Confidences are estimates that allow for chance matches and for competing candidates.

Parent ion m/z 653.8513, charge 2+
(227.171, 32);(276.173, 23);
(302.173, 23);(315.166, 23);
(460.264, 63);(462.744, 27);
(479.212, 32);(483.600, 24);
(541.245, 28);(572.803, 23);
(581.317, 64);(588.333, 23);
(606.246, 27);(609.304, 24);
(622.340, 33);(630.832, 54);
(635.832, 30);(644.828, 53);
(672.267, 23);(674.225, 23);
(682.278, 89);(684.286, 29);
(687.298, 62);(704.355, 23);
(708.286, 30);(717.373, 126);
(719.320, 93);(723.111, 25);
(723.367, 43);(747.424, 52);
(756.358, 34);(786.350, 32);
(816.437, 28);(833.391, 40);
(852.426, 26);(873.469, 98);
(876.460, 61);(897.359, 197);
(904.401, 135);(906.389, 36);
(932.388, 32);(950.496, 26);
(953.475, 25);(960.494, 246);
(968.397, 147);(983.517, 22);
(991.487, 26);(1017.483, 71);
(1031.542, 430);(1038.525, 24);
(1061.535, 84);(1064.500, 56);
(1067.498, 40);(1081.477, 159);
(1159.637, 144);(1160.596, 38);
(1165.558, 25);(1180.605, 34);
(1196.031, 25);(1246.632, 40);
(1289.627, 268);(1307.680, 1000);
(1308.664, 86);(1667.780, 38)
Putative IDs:
* FKASGVEGADVVK	confident
Modifications: none; Chemical formula: C58H95N15O19; Error: -3.7 ppm; Bond coverage: 9 of 12; Protein: Hexokinase-1 (HK1, P19367); Position in protein: 175-187; Residues the ladder does not order: G8-V11
Assignments:
588.333	y6
717.373	y7 +E
816.437	y8 +V
873.469	y9 +G
960.494	y10 +S
1031.542	y11 +A
1159.637	y12 +K
276.173	b2 +FK
1061.535	b11
1160.596	b12 +V
315.166	internal ASGV

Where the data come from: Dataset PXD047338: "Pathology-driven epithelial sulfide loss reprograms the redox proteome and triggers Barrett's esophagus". The sample material stems from Homo sapiens. Experimental condition: material: esophageal biopsy. For digestion, trypsin was used. The instrument in this experiment was timsTOF Pro 2.